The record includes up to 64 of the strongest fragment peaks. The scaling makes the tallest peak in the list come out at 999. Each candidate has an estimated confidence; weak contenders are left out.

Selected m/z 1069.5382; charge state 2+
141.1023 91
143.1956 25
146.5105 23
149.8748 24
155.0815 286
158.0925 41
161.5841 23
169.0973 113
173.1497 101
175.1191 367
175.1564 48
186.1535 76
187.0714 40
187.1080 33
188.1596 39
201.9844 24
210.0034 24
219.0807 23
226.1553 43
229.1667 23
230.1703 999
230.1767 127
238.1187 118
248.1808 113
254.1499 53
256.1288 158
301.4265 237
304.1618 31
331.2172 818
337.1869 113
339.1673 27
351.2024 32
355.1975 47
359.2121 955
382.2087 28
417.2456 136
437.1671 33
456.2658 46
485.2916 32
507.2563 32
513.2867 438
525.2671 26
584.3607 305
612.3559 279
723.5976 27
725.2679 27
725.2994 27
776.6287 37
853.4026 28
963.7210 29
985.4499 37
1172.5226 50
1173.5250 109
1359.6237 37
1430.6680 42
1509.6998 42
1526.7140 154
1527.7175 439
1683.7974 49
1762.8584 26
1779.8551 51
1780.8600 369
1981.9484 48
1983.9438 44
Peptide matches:
1. [+229.1629]-EPGVPASVSTMSYGELER, 99%
Elemental formula: C89[13C]4H149N22[15N]O32S
Calculated mass: 2137.0564 Da
Mass error: +2.5 ppm
Matched intensity: 70%
Bond coverage: 9 of 17
Protein: Myosin-14 (Myh14, Q6URW6)
Organism: Mus musculus
Measured neutral mass: 2137.062 Da
Annotation:
141.10	internal PA-CO
155.08	internal PG
158.09	y1-NH3
169.10	internal PA
175.12	y1
187.07	internal GE
187.11	internal SV
219.08	internal MS
230.17	tag ion
238.12	internal PAS-H2O
254.15	internal PGV
256.13	internal PAS
304.16	y2
331.22	a1
351.20	internal PGVP
355.20	internal VPAS
359.21	b1
417.25	y3
437.17	internal SYGE
456.27	b2
485.29	a3
513.29	b3
584.36	a4
612.36	b4
853.40	y7
1172.52	y10
1509.70	y14-NH3
1526.71	y14
1779.86	y17

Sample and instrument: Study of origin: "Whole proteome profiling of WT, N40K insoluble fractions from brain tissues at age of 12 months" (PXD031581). The sample derives from Mus musculus. Sample conditions: run type: fraction series; material: hippocampus; time: 12 months of age; extract: RIPA-insoluble fraction (8 M urea, 2% SDS); tmt mix: wild type and N40K transgenic; fraction: 29. The protease used was trypsin. Instrument: Q Exactive HF (fragmentation by HCD).